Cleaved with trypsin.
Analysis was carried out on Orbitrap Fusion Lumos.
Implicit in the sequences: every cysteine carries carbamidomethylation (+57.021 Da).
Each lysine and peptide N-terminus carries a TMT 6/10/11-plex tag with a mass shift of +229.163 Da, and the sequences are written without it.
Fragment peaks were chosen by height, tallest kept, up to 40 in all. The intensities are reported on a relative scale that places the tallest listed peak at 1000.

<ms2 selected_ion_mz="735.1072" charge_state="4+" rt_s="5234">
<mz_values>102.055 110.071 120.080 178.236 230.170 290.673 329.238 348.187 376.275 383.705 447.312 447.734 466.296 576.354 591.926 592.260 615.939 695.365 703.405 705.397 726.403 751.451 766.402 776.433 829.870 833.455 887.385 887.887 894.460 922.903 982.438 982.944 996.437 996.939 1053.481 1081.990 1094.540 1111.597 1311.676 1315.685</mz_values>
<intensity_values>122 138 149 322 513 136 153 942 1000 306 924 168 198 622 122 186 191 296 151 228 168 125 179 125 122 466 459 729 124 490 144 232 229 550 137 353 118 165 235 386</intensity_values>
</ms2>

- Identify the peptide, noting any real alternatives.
  VHNDAQSFDYDHDAFLGAEEAK (99%)

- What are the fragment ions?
  376.275 (y1), 447.312 (y2), 576.354 (y3), 705.397 (y4), 776.433 (y5), 833.455 (y6), 329.238 (b1), 466.296 (b2), 290.673 (b3^2), 695.365 (b4), 348.187 (b4^2), 766.402 (b5), 383.705 (b5^2), 894.460 (b6), 447.734 (b6^2), 829.870 (b12^2), 887.385 (b13^2), 591.926 (b13^3), 922.903 (b14^2), 996.437 (b15^2), 102.055 (imm E), 110.071 (imm H), 120.080 (imm F), 230.170 (cleaved tag), 592.260 (b13^3 isotope), 887.887 (b13^2 isotope)

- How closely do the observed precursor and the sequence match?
  The computed m/z is 735.1068; the error is therefore +0.5 ppm.

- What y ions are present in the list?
  y1, y2, y3, y4, y5 and y6.